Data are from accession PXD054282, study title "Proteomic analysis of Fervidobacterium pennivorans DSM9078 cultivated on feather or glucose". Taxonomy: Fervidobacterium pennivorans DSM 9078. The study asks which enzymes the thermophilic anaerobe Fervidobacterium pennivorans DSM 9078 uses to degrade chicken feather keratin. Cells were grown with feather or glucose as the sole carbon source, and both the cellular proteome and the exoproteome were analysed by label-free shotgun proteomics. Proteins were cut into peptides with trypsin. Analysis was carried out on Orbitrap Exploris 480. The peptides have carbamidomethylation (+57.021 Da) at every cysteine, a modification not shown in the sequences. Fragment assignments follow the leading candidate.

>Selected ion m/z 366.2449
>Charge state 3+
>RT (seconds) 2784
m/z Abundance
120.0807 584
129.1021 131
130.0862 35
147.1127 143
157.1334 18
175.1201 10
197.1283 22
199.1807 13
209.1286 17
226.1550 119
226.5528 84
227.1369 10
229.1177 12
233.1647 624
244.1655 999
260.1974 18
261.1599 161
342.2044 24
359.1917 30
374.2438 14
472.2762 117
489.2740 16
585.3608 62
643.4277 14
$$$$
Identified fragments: 175.1201 (y1 +R); 643.4277 (y6)
Likeliest peptide: QLLVAGVIKR
How sure: low